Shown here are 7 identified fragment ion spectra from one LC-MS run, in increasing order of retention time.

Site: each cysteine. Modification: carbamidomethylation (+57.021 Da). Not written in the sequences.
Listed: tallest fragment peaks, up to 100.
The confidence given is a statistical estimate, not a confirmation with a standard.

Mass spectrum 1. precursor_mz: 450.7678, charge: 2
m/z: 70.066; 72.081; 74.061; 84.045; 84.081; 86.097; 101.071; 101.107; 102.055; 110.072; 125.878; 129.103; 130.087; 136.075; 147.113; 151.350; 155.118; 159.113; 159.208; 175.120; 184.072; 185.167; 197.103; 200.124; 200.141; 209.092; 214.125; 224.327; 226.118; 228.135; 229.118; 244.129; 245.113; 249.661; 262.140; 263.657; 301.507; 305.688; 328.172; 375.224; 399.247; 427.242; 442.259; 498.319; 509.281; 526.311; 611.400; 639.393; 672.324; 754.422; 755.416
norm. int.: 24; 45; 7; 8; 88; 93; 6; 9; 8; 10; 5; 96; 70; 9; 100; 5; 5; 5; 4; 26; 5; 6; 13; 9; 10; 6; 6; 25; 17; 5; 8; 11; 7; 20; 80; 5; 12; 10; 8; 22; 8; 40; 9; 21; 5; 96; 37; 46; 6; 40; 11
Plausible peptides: {"GRNVVIDK": 0.99}
Monoisotopic mass: 899.5189 Da
Residues the ladder does not order: G1-N3
Fragment annotation: imm V (72.081), imm K-NH3 (84.081), imm L/I (86.097), imm K (101.107), y1-H2O (129.103), y1-NH3 (130.087), y1 (147.113), b2-NH3 (197.103), b4^2 (214.125), ID internal (229.118), y2-H2O (244.129), y2-NH3 (245.113), y2 (262.140), b5^2 (263.657), b3 (328.172), y3 (375.224), a4 (399.247), b4 (427.242), precursor-NH3^2 (442.259), b5-NH3 (509.281), b5 (526.311), a6 (611.400), b6 (639.393), b7 (754.422)

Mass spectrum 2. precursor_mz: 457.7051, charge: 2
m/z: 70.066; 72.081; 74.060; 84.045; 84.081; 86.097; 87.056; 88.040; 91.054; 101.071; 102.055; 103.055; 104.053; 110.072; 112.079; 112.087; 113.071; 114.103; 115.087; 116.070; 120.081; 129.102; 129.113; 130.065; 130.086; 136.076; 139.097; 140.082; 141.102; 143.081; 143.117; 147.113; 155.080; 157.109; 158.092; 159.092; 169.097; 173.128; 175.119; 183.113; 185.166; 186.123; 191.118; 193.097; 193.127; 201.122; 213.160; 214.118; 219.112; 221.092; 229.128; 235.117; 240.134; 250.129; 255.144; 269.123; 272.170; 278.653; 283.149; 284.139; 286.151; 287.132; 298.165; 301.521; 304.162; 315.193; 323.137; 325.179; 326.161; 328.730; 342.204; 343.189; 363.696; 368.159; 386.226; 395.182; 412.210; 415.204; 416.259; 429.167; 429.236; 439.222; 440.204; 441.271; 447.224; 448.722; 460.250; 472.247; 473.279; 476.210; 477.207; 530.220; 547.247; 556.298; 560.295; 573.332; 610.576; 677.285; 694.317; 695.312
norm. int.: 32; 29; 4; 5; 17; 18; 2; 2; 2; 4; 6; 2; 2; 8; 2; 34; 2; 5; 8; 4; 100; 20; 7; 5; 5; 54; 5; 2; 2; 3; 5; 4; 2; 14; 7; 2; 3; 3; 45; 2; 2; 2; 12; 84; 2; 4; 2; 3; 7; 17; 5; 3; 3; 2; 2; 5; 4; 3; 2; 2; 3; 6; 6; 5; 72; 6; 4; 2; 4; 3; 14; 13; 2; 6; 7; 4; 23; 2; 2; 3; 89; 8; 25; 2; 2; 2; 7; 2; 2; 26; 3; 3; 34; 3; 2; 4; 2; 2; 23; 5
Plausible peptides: {"GYFAGDER": 0.99}
Monoisotopic mass: 913.3930 Da
Residues the ladder does not order: G1-Y2, G5-D6
Fragment annotation: imm E-H2O (84.045), imm D (88.040), imm E (102.055), imm R-NH3 (112.087), imm F (120.081), imm R (129.113), imm Y (136.076), y1-H2O (157.109), y1-NH3 (158.092), y1 (175.119), FA-CO internal (191.118), a2 (193.097), FA internal (219.112), b2 (221.092), y2-H2O (286.151), y2-NH3 (287.132), y2 (304.162), b3 (368.159), y4 (476.210), y5-NH3 (530.220), y5 (547.247), y6-NH3 (677.285), y6 (694.317)

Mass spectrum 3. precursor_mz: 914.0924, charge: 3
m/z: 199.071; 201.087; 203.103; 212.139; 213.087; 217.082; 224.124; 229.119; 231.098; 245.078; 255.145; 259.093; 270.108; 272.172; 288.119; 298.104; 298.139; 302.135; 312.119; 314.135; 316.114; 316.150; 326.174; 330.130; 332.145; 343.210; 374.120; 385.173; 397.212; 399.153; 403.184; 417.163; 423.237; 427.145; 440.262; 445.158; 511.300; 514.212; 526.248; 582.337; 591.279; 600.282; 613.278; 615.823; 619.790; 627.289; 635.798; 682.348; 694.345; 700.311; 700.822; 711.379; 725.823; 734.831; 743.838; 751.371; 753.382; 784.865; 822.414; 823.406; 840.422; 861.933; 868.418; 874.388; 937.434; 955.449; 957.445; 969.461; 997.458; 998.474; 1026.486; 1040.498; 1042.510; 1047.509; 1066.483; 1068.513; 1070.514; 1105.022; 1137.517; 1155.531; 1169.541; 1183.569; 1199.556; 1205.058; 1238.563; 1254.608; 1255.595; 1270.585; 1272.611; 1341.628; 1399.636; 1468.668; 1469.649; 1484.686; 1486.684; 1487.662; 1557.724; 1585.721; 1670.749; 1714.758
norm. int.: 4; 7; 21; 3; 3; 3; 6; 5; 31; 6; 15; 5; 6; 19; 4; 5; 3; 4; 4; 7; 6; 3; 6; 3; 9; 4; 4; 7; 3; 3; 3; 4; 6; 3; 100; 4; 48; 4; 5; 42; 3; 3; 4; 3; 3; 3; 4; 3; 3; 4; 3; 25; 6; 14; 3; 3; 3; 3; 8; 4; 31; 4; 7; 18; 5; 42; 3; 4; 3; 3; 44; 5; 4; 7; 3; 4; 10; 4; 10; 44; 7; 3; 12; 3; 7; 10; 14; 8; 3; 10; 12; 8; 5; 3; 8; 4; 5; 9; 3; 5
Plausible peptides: {"TETAEDARPVEAESVEADEEAAPAPR": 0.99}
Monoisotopic mass: 2739.2471 Da
Residues the ladder does not order: T1-E2, A7-R8, P9-V10, P25-R26
Fragment annotation: ES-H2O internal (199.071), AE internal (201.087), a2 (203.103), b2-H2O (213.087), ES internal (217.082), VE internal (229.119), b2 (231.098), ED internal (245.078), y2-NH3 (255.145), EE internal (259.093), AES-H2O internal (270.108), y2 (272.172), AES internal (288.119), AED-H2O internal (298.104), ESV-H2O internal (298.139), ETA internal (302.135), EAE-H2O internal (312.119), b3-H2O (314.135), AED internal (316.114), ESV internal (316.150), PVE internal (326.174), EAE internal (330.130), b3 (332.145), y3 (343.210), DEE internal (374.120), b4-H2O (385.173), PVEA internal (397.212), b4 (403.184), TAED internal (417.163), y4-NH3 (423.237), y4 (440.262), EADE internal (445.158), y5 (511.300), b5-H2O (514.212), PVEAE internal (526.248), y6 (582.337), b11-H2O^2 (591.279), b11^2 (600.282), b12-NH3^2 (627.289), b12^2 (635.798), y7-NH3 (694.345), y7 (711.379), b14-H2O^2 (734.831), b14^2 (743.838), b15-NH3^2 (784.865), y8-H2O (822.414), y8 (840.422), b8 (874.388), y9-H2O (937.434), y9 (955.449), y10 (1026.486), y20^2 (1047.509), b10 (1070.514), y21^2 (1105.022), y11-H2O (1137.517), y11 (1155.531), y22^2 (1169.541), b11 (1199.556), y23^2 (1205.058), y12 (1254.608), y24^2 (1255.595), b12 (1270.585), y13 (1341.628), b13 (1399.636), b14-H2O (1468.668), b14-NH3 (1469.649), b15 (1585.721), y16 (1670.749)

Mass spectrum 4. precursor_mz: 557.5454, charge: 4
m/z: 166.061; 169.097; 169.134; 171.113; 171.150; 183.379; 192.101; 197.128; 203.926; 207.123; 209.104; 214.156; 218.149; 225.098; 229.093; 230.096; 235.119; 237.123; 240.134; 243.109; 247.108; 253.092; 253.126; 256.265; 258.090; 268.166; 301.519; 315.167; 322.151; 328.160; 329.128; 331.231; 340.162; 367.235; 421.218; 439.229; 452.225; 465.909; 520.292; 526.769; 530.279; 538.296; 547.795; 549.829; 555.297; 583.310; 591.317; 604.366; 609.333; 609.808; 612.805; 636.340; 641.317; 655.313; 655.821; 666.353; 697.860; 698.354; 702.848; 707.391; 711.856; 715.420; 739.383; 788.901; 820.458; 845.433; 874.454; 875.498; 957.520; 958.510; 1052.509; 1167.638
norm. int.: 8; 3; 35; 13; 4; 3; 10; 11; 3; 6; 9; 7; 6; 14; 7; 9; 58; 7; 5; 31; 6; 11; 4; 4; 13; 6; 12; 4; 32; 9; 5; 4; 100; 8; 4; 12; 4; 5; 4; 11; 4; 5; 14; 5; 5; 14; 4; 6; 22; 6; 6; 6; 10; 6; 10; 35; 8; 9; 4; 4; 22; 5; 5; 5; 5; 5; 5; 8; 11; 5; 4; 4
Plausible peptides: {"IGSVAHAALHHAPCPVAVVPHS": 0.99}
Monoisotopic mass: 2226.1480 Da
Residues the ladder does not order: I1-G2, S3-A7, P13-C14, P15-V16, H21-S22
Fragment annotation: AP internal (169.097), PV-CO internal (169.134), b2 (171.113), PV internal (197.128), PH-CO internal (207.123), AH internal (209.104), y2-H2O (225.098), PC-CO internal (230.096), PH internal (235.119), b3-H2O (240.134), y2 (243.109), PC internal (258.090), PVA internal (268.166), GSVA internal (315.167), y3-H2O (322.151), APC internal (329.128), y3 (340.162), PVAV internal (367.235), y4-H2O (421.218), y4 (439.229), y5-H2O (520.292), y5 (538.296), b11^2 (547.795), b12^2 (583.310), y6-H2O (591.317), y6 (609.333), b7 (636.340), b14-H2O^2 (702.848), b8 (707.391), b14^2 (711.856), b9 (820.458), b17^2 (845.433), b10 (957.520)

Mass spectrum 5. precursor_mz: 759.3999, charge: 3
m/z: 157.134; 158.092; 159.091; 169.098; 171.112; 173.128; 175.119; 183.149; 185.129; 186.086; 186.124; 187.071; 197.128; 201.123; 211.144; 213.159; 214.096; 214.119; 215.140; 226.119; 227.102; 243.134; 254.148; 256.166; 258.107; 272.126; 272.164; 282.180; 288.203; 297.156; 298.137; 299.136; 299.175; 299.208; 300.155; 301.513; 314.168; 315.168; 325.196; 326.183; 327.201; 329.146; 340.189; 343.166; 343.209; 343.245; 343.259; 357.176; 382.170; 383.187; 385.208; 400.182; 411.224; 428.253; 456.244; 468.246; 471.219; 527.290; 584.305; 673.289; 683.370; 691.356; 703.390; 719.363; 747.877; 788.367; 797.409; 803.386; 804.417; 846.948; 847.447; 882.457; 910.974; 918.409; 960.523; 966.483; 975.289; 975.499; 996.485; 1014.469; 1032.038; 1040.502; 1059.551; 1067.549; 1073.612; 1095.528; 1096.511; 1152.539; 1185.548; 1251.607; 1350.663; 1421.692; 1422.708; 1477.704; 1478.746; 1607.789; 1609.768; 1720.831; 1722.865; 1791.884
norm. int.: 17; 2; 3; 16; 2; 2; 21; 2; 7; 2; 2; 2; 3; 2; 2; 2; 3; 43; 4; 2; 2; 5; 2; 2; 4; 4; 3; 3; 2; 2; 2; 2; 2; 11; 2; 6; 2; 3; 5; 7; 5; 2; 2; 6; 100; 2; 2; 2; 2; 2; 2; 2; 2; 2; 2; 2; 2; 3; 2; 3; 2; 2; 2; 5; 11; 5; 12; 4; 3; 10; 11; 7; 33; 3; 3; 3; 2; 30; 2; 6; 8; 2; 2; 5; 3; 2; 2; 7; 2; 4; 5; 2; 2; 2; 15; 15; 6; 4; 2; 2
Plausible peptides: {"AAAIEGAVVGGPRLPEGWSDPAR": 0.99}
Monoisotopic mass: 2275.1709 Da
Residues the ladder does not order: G11-L14, P15-E16, G17-D20, P21-A22
Fragment annotation: AI-CO internal (157.134), y1-NH3 (158.092), imm W (159.091), PA internal (169.098), AV internal (171.112), y1 (175.119), LP-CO internal (183.149), AI internal (185.129), a3 (186.124), EG internal (187.071), LP internal (211.144), b3 (214.119), IE-CO internal (215.140), PE internal (227.102), IE internal (243.134), AAI internal (256.166), EGA internal (258.107), a4 (299.208), IEG internal (300.155), y3-H2O (325.196), y3-NH3 (326.183), b4 (327.201), LPE internal (340.189), y3 (343.209), y6-H2O^2 (357.176), AAIE internal (385.208), a5 (428.253), b5 (456.244), b7 (584.305), b8 (683.370), y13^2 (719.363), y14^2 (747.877), y7 (788.367), y15^2 (797.409), y16^2 (846.948), y16^2 isotope (847.447), y17^2 (882.457), y18^2 (910.974), y19-H2O^2 (966.483), y19^2 (975.499), y9 (1014.469), y20^2 (1032.038), y21^2 (1067.549), y14-NH3 (1477.704)

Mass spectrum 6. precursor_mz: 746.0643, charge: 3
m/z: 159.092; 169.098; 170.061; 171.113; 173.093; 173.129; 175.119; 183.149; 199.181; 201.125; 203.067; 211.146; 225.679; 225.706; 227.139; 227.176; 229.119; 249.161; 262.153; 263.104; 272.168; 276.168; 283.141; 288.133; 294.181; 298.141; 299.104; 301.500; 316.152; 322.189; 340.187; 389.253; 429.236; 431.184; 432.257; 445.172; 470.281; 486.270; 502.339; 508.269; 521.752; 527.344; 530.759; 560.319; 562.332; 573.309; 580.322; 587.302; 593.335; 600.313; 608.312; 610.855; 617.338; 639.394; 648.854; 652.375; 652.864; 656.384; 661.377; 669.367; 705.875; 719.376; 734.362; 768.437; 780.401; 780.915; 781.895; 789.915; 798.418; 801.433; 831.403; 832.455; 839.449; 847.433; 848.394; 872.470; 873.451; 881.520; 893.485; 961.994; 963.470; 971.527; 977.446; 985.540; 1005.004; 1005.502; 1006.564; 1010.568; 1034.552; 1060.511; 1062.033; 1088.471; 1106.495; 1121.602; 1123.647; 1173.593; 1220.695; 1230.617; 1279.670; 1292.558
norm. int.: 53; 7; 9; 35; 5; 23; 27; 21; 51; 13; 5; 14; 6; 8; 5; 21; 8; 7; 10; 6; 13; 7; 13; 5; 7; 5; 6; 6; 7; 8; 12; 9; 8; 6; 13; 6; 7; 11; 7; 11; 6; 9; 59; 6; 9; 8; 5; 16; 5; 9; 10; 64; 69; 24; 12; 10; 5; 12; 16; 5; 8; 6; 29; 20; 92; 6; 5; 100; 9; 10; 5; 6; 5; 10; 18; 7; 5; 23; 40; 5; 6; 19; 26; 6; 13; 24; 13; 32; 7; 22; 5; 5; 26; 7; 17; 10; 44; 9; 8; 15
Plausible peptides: {"VAPPFKQAEFDILYGQGISR": 0.99}
Monoisotopic mass: 2235.1688 Da
Residues the ladder does not order: V1-A2, P3-Q7, A8-F10, G17-I18
Fragment annotation: b2 (171.113), y1 (175.119), y2 (262.153), y4 (432.257), y5 (560.319), y6-NH3 (600.313), y6 (617.338), b7 (768.437), y7 (780.401), y8 (893.485), y9 (1006.564), y10 (1121.602), b11 (1230.617)

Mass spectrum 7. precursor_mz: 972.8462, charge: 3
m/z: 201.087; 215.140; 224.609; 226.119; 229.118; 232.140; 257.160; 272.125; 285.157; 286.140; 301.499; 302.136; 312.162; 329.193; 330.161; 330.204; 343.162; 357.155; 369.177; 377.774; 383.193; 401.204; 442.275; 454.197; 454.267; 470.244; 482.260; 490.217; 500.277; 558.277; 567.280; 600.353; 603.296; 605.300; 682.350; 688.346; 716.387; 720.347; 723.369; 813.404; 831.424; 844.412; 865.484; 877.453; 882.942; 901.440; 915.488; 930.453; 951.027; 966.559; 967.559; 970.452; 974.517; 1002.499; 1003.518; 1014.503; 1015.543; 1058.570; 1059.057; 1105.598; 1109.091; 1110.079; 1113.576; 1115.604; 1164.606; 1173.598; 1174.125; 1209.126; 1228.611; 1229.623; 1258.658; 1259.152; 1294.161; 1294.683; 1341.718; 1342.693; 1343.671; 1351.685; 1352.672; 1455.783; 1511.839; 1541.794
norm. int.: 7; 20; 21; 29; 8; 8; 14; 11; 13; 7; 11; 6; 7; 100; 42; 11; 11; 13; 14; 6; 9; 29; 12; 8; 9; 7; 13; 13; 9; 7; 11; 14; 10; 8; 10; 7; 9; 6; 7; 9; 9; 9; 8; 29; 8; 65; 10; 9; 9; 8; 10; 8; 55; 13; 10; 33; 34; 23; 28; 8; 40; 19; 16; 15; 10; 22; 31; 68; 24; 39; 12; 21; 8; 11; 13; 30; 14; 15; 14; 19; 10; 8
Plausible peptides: {"TLDAVAETSQATAVIRPSLDAFRDAGLAG": 0.90}
Monoisotopic mass: 2915.4989 Da
Residues the ladder does not order: T1-L2, S9-Q10, T12-I15, R16-D20, A21-G29
Fragment annotation: b2 (215.140), DAV internal (286.140), AET internal (302.136), b3 (330.161), b4-H2O (383.193), b4 (401.204), b5-H2O (482.260), b5 (500.277), b7-H2O (682.350), y14^2 (723.369), y9 (877.453), y18^2 (915.488), y19^2 (951.027), y21^2 (1058.570), y22^2 (1109.091), y23-H2O^2 (1164.606), y23^2 (1173.598), y24^2 (1209.126), y25^2 (1258.658), y25^2 isotope (1259.152), y26^2 (1294.161), y27-H2O^2 (1342.693), y27^2 (1351.685), y15-NH3 (1541.794)

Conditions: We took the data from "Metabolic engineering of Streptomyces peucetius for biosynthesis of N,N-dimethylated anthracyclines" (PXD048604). Sample: Streptomyces peucetius subsp. caesius. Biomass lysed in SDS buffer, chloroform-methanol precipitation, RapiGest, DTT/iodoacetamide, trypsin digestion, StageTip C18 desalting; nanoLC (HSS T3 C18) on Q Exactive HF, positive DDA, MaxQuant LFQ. Protease used: trypsin. These are HCD spectra acquired on Q Exactive HF.